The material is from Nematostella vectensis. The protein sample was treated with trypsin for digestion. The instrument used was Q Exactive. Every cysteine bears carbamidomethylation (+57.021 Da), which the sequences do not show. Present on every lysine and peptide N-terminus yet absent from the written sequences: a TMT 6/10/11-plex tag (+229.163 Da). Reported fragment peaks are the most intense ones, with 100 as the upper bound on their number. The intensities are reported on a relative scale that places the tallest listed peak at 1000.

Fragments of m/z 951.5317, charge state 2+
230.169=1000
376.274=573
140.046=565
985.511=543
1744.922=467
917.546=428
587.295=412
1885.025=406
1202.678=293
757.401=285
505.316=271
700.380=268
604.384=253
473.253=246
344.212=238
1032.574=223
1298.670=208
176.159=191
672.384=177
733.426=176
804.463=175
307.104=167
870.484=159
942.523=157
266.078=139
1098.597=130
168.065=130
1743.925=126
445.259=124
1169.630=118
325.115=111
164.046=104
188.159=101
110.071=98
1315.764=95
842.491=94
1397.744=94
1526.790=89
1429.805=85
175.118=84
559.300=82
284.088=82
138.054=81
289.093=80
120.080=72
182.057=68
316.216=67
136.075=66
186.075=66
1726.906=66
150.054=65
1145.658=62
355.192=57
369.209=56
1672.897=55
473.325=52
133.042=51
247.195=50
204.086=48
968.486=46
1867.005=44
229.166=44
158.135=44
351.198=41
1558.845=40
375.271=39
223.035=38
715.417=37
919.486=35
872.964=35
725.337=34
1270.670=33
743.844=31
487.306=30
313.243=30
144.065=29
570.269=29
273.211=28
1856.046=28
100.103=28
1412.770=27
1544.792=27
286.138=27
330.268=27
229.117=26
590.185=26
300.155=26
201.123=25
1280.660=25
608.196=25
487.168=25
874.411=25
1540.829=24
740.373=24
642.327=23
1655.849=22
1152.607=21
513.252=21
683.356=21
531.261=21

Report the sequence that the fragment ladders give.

The neutral mass is 1901.049 Da for the 2+ precursor at m/z 951.5317.

Take water plus a proton (19.018) as the start and read the y series from the C-terminus:
y1 376.274: +357.256 = K(+229.16)
y2 505.316: +129.042 = E
y3 604.384: +99.068 = V
y4 733.426: +129.042 = E
y5 804.463: +71.037 = A
y6 917.546: +113.083 = L/I
y7 1032.574: +115.028 = D
y8 1145.658: +113.084 = L/I
y9 1202.678: +57.020 = G
y10 1315.764: +113.086 = L/I
y11 1429.805: +114.041 = N
y12 1558.845: +129.040 = E
From the last y ion up to MH+: 343.21 = N with the terminal +229.16

Reading from the N-terminal end, the b series starts at a proton (1.007):
b1 344.212: +343.205 = N with the terminal +229.16
b2 473.253: +129.041 = E
b3 587.295: +114.042 = N
b4 700.380: +113.085 = L/I
b5 757.401: +57.021 = G
b6 870.484: +113.083 = L/I
b7 985.511: +115.027 = D
b8 1098.597: +113.086 = L/I
b9 1169.630: +71.033 = A
b10 1298.670: +129.040 = E
b11 1397.744: +99.074 = V
b12 1526.790: +129.046 = E
The whole peptide (MH+ - H2O) lies 357.26 above the last b ion, matching K(+229.16)

The matched sequence, NENLGIDLAEVEK, has a theoretical mass of 1901.051 Da. The ladders do not distinguish L from I.

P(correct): 99%
Matched peaks:
201.123: int. ID-CO
229.117: int. ID
230.169: tag ion
286.138: int. GID
300.155: int. DLA
316.216: a1
344.212: b1
376.274: y1
445.259: a2
473.253: b2
487.306: y2-H2O
505.316: y2
559.300: a3
570.269: b3-NH3
587.295: b3
604.384: y3
672.384: a4
683.356: b4-NH3
700.380: b4
715.417: y4-H2O
733.426: y4
740.373: b5-NH3
757.401: b5
804.463: y5
842.491: a6
870.484: b6
917.546: y6
942.523: precursor-H2O 2+
968.486: b7-NH3
985.511: b7
1032.574: y7
1098.597: b8
1145.658: y8
1152.607: b9-NH3
1169.630: b9
1202.678: y9
1270.670: a10
1280.660: b10-H2O
1298.670: b10
1315.764: y10
1397.744: b11
1412.770: y11-NH3
1429.805: y11
1526.790: b12
1540.829: y12-H2O
1558.845: y12